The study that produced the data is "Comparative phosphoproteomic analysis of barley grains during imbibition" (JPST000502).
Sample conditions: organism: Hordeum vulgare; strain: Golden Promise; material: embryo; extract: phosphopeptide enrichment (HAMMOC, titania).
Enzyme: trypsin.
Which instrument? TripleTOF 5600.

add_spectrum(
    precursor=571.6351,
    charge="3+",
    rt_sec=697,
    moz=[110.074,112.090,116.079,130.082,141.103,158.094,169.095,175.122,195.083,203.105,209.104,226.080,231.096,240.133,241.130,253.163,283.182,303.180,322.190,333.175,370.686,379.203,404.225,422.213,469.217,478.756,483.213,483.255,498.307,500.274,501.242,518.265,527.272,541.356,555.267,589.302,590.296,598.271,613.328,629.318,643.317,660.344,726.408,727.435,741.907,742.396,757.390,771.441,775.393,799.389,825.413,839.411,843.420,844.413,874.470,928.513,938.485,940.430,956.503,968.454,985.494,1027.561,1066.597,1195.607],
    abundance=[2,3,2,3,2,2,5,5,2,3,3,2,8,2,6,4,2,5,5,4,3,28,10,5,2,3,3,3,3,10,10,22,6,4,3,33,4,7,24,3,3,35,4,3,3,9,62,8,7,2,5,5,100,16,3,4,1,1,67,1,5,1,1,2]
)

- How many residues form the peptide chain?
  Number of residues: 16.

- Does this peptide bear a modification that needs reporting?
  No, there is none to report.

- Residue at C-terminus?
  Arginine (R)

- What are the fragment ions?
  m/z 141.103: int PA-CO
m/z 158.094: y1-NH3
m/z 169.095: int PA
m/z 175.122: y1
m/z 203.105: a2
m/z 231.096: b2
m/z 240.133: int PAA
m/z 303.180: y3
m/z 370.686: y8-NH3++
m/z 379.203: y8++
m/z 404.225: y4
m/z 422.213: b7++
m/z 478.756: b8++
m/z 483.255: b4-NH3
m/z 500.274: b4
m/z 501.242: y5-NH3
m/z 518.265: y5
m/z 527.272: b9++
m/z 589.302: y6
m/z 629.318: b5
m/z 643.317: y7-NH3
m/z 660.344: y7
m/z 741.907: y14++
m/z 757.390: y8
m/z 825.413: b7-H2O
m/z 843.420: b7
m/z 928.513: a8
m/z 938.485: b8-H2O
m/z 956.503: b8
m/z 985.494: y10
m/z 1195.607: y12-H2O

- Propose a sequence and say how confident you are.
  TEIREVDLPAANTGAR
How sure: 99%

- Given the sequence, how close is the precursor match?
  m/z calculated: 571.6357. Resulting error: -1.1 ppm.

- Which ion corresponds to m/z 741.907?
  The signal at m/z 741.907 is annotated y14++: the last 14 residues (IREVDLPAANTGAR), charge 2+.